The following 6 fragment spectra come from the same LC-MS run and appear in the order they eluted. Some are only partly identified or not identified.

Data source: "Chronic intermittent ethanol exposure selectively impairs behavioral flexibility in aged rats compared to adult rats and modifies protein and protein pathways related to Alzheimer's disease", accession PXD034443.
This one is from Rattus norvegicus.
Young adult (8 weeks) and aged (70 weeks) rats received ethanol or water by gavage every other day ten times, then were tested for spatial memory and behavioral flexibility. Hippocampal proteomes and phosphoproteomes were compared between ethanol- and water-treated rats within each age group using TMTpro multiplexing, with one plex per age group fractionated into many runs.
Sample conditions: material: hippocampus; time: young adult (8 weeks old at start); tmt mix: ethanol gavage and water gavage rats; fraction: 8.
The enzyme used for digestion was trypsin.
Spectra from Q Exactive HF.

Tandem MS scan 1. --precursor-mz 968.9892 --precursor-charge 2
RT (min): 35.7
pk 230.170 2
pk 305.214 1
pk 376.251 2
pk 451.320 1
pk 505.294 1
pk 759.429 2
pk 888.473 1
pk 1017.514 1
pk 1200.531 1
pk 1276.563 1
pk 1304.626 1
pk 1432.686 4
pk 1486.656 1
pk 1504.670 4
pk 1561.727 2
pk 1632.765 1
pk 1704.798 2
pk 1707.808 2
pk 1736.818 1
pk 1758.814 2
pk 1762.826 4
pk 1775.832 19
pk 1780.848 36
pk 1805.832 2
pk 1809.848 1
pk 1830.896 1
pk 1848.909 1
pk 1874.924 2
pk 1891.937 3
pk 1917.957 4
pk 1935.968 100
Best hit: unknown

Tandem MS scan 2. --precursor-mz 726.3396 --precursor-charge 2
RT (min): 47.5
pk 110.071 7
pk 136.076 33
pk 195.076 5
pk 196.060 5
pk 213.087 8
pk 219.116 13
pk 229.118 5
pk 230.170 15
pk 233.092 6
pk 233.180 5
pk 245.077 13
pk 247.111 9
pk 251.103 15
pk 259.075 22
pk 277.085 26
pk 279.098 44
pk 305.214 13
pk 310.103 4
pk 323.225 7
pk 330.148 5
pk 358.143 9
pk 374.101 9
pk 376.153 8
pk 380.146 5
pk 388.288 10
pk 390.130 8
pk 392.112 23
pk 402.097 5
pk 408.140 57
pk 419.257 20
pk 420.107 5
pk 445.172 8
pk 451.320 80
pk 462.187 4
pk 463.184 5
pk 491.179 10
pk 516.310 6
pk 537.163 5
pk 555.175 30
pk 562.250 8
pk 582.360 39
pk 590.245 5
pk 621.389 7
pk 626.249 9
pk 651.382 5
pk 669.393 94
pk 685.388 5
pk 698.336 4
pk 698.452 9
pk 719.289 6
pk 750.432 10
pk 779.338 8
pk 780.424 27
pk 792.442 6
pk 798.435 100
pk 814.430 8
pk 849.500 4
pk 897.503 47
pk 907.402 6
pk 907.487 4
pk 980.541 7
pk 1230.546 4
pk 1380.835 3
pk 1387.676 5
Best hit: YDEM[Oxidation]VESMK[TMTpro] [99%]
Matched peaks:
pk 110.071 7 [unassigned]
pk 136.076 33 [Y immonium]
pk 195.076 5 [unassigned]
pk 196.060 5 [unassigned]
pk 213.087 8 [unassigned]
pk 219.116 13 [internal M[Oxidation]V-CO]
pk 229.118 5 [internal VE]
pk 230.170 15 [unassigned]
pk 233.092 6 [unassigned]
pk 233.180 5 [unassigned]
pk 245.077 13 [internal DE]
pk 247.111 9 [internal M[Oxidation]V]
pk 251.103 15 [a2]
pk 259.075 22 [internal EM[Oxidation]-H2O]
pk 277.085 26 [internal EM[Oxidation]]
pk 279.098 44 [b2]
pk 305.214 13 [whole tag]
pk 310.103 4 [unassigned]
pk 323.225 7 [unassigned]
pk 330.148 5 [unassigned]
pk 358.143 9 [internal EM[Oxidation]V-H2O]
pk 374.101 9 [internal DEM[Oxidation]-H2O]
pk 376.153 8 [internal EM[Oxidation]V]
pk 380.146 5 [a3]
pk 388.288 10 [unassigned]
pk 390.130 8 [b3-H2O]
pk 392.112 23 [internal DEM[Oxidation]]
pk 402.097 5 [unassigned]
pk 408.140 57 [b3]
pk 419.257 20 [unassigned]
pk 420.107 5 [unassigned]
pk 445.172 8 [unassigned]
pk 451.320 80 [y1]
pk 462.187 4 [unassigned]
pk 463.184 5 [internal M[Oxidation]VES]
pk 491.179 10 [b4-CH4SO]
pk 516.310 6 [unassigned]
pk 537.163 5 [b4-H2O]
pk 555.175 30 [b4]
pk 562.250 8 [unassigned]
pk 582.360 39 [y2]
pk 590.245 5 [b5-CH4SO]
pk 621.389 7 [unassigned]
pk 626.249 9 [unassigned]
pk 651.382 5 [y3-H2O]
pk 669.393 94 [y3]
pk 685.388 5 [unassigned]
pk 698.336 4 [unassigned]
pk 698.452 9 [unassigned]
pk 719.289 6 [b6-CH4SO]
pk 750.432 10 [unassigned]
pk 779.338 8 [unassigned]
pk 780.424 27 [y4-H2O]
pk 792.442 6 [unassigned]
pk 798.435 100 [y4]
pk 814.430 8 [unassigned]
pk 849.500 4 [unassigned]
pk 897.503 47 [y5]
pk 907.402 6 [unassigned]
pk 907.487 4 [unassigned]
pk 980.541 7 [y6-CH4SO]
pk 1230.546 4 [unassigned]
pk 1380.835 3 [unassigned]
pk 1387.676 5 [unassigned]

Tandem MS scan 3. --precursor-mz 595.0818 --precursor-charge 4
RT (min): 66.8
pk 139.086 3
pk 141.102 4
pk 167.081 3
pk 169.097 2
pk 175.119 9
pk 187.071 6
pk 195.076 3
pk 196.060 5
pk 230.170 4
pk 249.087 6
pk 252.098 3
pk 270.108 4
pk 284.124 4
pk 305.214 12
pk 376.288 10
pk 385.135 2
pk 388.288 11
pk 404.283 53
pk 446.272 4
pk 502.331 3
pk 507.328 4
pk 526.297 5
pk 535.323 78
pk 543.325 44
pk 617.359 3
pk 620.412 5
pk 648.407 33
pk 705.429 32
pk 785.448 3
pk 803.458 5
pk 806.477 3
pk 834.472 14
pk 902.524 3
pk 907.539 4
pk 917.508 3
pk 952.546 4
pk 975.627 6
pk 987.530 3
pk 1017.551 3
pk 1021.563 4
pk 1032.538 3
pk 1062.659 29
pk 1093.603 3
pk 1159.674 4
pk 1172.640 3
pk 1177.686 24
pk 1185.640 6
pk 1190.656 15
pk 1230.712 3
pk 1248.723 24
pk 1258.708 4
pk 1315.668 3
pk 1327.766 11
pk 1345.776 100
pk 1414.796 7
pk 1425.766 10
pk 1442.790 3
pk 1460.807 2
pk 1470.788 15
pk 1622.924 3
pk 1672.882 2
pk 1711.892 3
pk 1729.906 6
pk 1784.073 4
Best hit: [TMTpro]-VMLGETN[Ammonia-loss]PADSK[TMTpro]PGTIR [75%]
Matched peaks:
pk 139.086 3 [unassigned]
pk 141.102 4 [internal PA-CO]
pk 167.081 3 [internal N[Ammonia-loss]P-CO]
pk 169.097 2 [internal PA]
pk 175.119 9 [y1]
pk 187.071 6 [internal GE]
pk 195.076 3 [internal N[Ammonia-loss]P]
pk 196.060 5 [unassigned]
pk 230.170 4 [unassigned]
pk 249.087 6 [unassigned]
pk 252.098 3 [unassigned]
pk 270.108 4 [unassigned]
pk 284.124 4 [internal PAD]
pk 305.214 12 [whole tag]
pk 376.288 10 [a1]
pk 385.135 2 [internal GETN[Ammonia-loss]]
pk 388.288 11 [unassigned]
pk 404.283 53 [b1]
pk 446.272 4 [y4]
pk 502.331 3 [unassigned]
pk 507.328 4 [a2]
pk 526.297 5 [y5-NH3]
pk 535.323 78 [b2]
pk 543.325 44 [y5]
pk 617.359 3 [unassigned]
pk 620.412 5 [a3]
pk 648.407 33 [b3]
pk 705.429 32 [b4]
pk 785.448 3 [unassigned]
pk 803.458 5 [internal PADSK[TMTpro]]
pk 806.477 3 [a5]
pk 834.472 14 [b5]
pk 902.524 3 [unassigned]
pk 907.539 4 [unassigned]
pk 917.508 3 [b6-H2O]
pk 952.546 4 [unassigned]
pk 975.627 6 [y6]
pk 987.530 3 [unassigned]
pk 1017.551 3 [unassigned]
pk 1021.563 4 [unassigned]
pk 1032.538 3 [b7]
pk 1062.659 29 [y7]
pk 1093.603 3 [unassigned]
pk 1159.674 4 [y8-H2O]
pk 1172.640 3 [unassigned]
pk 1177.686 24 [y8]
pk 1185.640 6 [unassigned]
pk 1190.656 15 [unassigned]
pk 1230.712 3 [y9-H2O]
pk 1248.723 24 [y9]
pk 1258.708 4 [unassigned]
pk 1315.668 3 [unassigned]
pk 1327.766 11 [y10-H2O]
pk 1345.776 100 [y10]
pk 1414.796 7 [unassigned]
pk 1425.766 10 [y11-NH3]
pk 1442.790 3 [y11]
pk 1460.807 2 [unassigned]
pk 1470.788 15 [unassigned]
pk 1622.924 3 [unassigned]
pk 1672.882 2 [y13]
pk 1711.892 3 [y14-H2O]
pk 1729.906 6 [y14]
pk 1784.073 4 [unassigned]

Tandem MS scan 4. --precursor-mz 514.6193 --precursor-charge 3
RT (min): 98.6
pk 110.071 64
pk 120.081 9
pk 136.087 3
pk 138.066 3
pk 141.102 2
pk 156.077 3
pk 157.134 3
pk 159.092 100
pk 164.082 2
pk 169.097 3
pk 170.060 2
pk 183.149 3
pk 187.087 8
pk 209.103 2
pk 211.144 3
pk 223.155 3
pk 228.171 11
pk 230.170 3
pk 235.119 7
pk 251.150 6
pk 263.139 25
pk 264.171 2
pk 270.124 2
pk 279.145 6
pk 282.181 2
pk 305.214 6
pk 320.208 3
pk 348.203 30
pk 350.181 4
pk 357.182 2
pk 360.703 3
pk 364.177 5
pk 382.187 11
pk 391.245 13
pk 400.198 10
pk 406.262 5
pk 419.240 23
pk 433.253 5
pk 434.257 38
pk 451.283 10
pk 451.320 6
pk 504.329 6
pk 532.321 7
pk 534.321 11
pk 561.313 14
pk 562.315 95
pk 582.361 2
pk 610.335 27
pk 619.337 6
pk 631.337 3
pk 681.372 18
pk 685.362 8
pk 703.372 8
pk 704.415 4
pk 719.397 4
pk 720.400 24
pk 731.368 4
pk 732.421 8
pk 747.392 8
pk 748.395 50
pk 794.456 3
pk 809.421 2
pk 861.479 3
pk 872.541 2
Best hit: [TMTpro]-EQWLAPLHPF [99%]
Matched peaks:
pk 110.071 64 [H immonium]
pk 120.081 9 [F immonium]
pk 136.087 3 [unassigned]
pk 138.066 3 [unassigned]
pk 141.102 2 [internal AP-CO]
pk 156.077 3 [unassigned]
pk 157.134 3 [unassigned]
pk 159.092 100 [W immonium]
pk 164.082 2 [unassigned]
pk 169.097 3 [internal AP]
pk 170.060 2 [unassigned]
pk 183.149 3 [internal PL-CO]
pk 187.087 8 [unassigned]
pk 209.103 2 [unassigned]
pk 211.144 3 [internal PL]
pk 223.155 3 [internal LH-CO]
pk 228.171 11 [unassigned]
pk 230.170 3 [unassigned]
pk 235.119 7 [internal HP]
pk 251.150 6 [internal LH]
pk 263.139 25 [y2]
pk 264.171 2 [unassigned]
pk 270.124 2 [unassigned]
pk 279.145 6 [unassigned]
pk 282.181 2 [internal LAP]
pk 305.214 6 [whole tag]
pk 320.208 3 [unassigned]
pk 348.203 30 [internal PLH]
pk 350.181 4 [unassigned]
pk 357.182 2 [unassigned]
pk 360.703 3 [unassigned]
pk 364.177 5 [unassigned]
pk 382.187 11 [y3-H2O]
pk 391.245 13 [unassigned]
pk 400.198 10 [y3]
pk 406.262 5 [a1]
pk 419.240 23 [internal APLH]
pk 433.253 5 [unassigned]
pk 434.257 38 [b1]
pk 451.283 10 [unassigned]
pk 451.320 6 [unassigned]
pk 504.329 6 [unassigned]
pk 532.321 7 [unassigned]
pk 534.321 11 [a2]
pk 561.313 14 [unassigned]
pk 562.315 95 [b2]
pk 582.361 2 [unassigned]
pk 610.335 27 [y5]
pk 619.337 6 [unassigned]
pk 631.337 3 [unassigned]
pk 681.372 18 [y6]
pk 685.362 8 [unassigned]
pk 703.372 8 [unassigned]
pk 704.415 4 [unassigned]
pk 719.397 4 [unassigned]
pk 720.400 24 [a3]
pk 731.368 4 [b3-NH3]
pk 732.421 8 [unassigned]
pk 747.392 8 [unassigned]
pk 748.395 50 [b3]
pk 794.456 3 [y7]
pk 809.421 2 [unassigned]
pk 861.479 3 [b4]
pk 872.541 2 [unassigned]

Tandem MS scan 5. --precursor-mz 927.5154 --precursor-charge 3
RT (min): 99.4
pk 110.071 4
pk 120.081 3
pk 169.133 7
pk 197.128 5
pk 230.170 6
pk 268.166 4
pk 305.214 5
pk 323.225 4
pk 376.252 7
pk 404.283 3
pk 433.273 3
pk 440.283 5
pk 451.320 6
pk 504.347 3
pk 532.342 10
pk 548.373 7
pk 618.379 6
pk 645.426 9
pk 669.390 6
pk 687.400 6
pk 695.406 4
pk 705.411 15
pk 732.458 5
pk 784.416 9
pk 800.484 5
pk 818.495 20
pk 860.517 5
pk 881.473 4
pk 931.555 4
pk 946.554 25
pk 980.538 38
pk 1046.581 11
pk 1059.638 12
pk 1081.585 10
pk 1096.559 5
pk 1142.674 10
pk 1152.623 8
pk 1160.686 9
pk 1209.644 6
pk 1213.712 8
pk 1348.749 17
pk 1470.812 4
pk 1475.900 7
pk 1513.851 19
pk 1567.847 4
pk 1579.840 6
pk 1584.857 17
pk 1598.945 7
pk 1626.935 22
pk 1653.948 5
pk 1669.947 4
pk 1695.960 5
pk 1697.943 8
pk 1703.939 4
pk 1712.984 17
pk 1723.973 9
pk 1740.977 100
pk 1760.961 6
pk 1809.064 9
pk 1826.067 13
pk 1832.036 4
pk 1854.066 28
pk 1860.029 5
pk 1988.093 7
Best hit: [TMTpro]-VVDSLQLTASNPVATPVDW[Dioxidation]K[TMTpro] [90%]
Matched peaks:
pk 110.071 4 [unassigned]
pk 120.081 3 [unassigned]
pk 169.133 7 [unassigned]
pk 197.128 5 [unassigned]
pk 230.170 6 [unassigned]
pk 268.166 4 [internal PVA]
pk 305.214 5 [whole tag]
pk 323.225 4 [unassigned]
pk 376.252 7 [unassigned]
pk 404.283 3 [b1]
pk 433.273 3 [unassigned]
pk 440.283 5 [unassigned]
pk 451.320 6 [y1]
pk 504.347 3 [unassigned]
pk 532.342 10 [unassigned]
pk 548.373 7 [unassigned]
pk 618.379 6 [b3]
pk 645.426 9 [unassigned]
pk 669.390 6 [y2]
pk 687.400 6 [b4-H2O]
pk 695.406 4 [unassigned]
pk 705.411 15 [b4]
pk 732.458 5 [unassigned]
pk 784.416 9 [y3]
pk 800.484 5 [b5-H2O]
pk 818.495 20 [b5]
pk 860.517 5 [unassigned]
pk 881.473 4 [unassigned]
pk 931.555 4 [unassigned]
pk 946.554 25 [b6]
pk 980.538 38 [y5]
pk 1046.581 11 [unassigned]
pk 1059.638 12 [b7]
pk 1081.585 10 [y6]
pk 1096.559 5 [unassigned]
pk 1142.674 10 [b8-H2O]
pk 1152.623 8 [y7]
pk 1160.686 9 [b8]
pk 1209.644 6 [unassigned]
pk 1213.712 8 [b9-H2O]
pk 1348.749 17 [y9]
pk 1470.812 4 [unassigned]
pk 1475.900 7 [unassigned]
pk 1513.851 19 [unassigned]
pk 1567.847 4 [unassigned]
pk 1579.840 6 [unassigned]
pk 1584.857 17 [unassigned]
pk 1598.945 7 [unassigned]
pk 1626.935 22 [unassigned]
pk 1653.948 5 [unassigned]
pk 1669.947 4 [unassigned]
pk 1695.960 5 [unassigned]
pk 1697.943 8 [unassigned]
pk 1703.939 4 [unassigned]
pk 1712.984 17 [unassigned]
pk 1723.973 9 [unassigned]
pk 1740.977 100 [unassigned]
pk 1760.961 6 [unassigned]
pk 1809.064 9 [unassigned]
pk 1826.067 13 [unassigned]
pk 1832.036 4 [unassigned]
pk 1854.066 28 [unassigned]
pk 1860.029 5 [unassigned]
pk 1988.093 7 [unassigned]

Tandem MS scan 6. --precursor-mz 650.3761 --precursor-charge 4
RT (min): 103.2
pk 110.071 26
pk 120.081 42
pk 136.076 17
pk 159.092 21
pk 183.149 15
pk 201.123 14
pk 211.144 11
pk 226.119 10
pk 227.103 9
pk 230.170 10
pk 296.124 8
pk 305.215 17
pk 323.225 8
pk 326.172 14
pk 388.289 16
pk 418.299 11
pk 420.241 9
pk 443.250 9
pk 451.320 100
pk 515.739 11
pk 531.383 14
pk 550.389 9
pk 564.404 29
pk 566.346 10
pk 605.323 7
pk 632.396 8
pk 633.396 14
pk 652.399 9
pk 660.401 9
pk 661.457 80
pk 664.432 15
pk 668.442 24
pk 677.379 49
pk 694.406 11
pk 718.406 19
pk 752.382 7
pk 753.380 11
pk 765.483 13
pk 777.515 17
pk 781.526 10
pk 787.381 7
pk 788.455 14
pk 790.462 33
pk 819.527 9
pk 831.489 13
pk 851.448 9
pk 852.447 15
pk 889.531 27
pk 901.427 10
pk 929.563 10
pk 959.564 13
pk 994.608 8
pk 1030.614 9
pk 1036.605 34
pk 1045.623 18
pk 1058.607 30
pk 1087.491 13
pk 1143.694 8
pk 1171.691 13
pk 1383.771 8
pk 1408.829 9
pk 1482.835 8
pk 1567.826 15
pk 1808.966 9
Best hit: K[TMTpro]EDLVFIFWAPESAPLK[TMTpro] [95%]
Matched peaks:
pk 110.071 26 [unassigned]
pk 120.081 42 [F immonium]
pk 136.076 17 [unassigned]
pk 159.092 21 [W immonium]
pk 183.149 15 [internal PL-CO]
pk 201.123 14 [unassigned]
pk 211.144 11 [internal PL]
pk 226.119 10 [unassigned]
pk 227.103 9 [internal PE]
pk 230.170 10 [unassigned]
pk 296.124 8 [unassigned]
pk 305.215 17 [whole tag]
pk 323.225 8 [unassigned]
pk 326.172 14 [unassigned]
pk 388.289 16 [unassigned]
pk 418.299 11 [unassigned]
pk 420.241 9 [unassigned]
pk 443.250 9 [unassigned]
pk 451.320 100 [y1]
pk 515.739 11 [unassigned]
pk 531.383 14 [unassigned]
pk 550.389 9 [unassigned]
pk 564.404 29 [y2]
pk 566.346 10 [b7-H2O²⁺]
pk 605.323 7 [unassigned]
pk 632.396 8 [unassigned]
pk 633.396 14 [unassigned]
pk 652.399 9 [unassigned]
pk 660.401 9 [unassigned]
pk 661.457 80 [y3]
pk 664.432 15 [unassigned]
pk 668.442 24 [unassigned]
pk 677.379 49 [b3]
pk 694.406 11 [unassigned]
pk 718.406 19 [unassigned]
pk 752.382 7 [unassigned]
pk 753.380 11 [unassigned]
pk 765.483 13 [unassigned]
pk 777.515 17 [unassigned]
pk 781.526 10 [unassigned]
pk 787.381 7 [unassigned]
pk 788.455 14 [unassigned]
pk 790.462 33 [b4]
pk 819.527 9 [y5]
pk 831.489 13 [unassigned]
pk 851.448 9 [unassigned]
pk 852.447 15 [unassigned]
pk 889.531 27 [b5]
pk 901.427 10 [unassigned]
pk 929.563 10 [unassigned]
pk 959.564 13 [unassigned]
pk 994.608 8 [unassigned]
pk 1030.614 9 [unassigned]
pk 1036.605 34 [b6]
pk 1045.623 18 [y7]
pk 1058.607 30 [unassigned]
pk 1087.491 13 [unassigned]
pk 1143.694 8 [unassigned]
pk 1171.691 13 [unassigned]
pk 1383.771 8 [unassigned]
pk 1408.829 9 [unassigned]
pk 1482.835 8 [b9]
pk 1567.826 15 [unassigned]
pk 1808.966 9 [unassigned]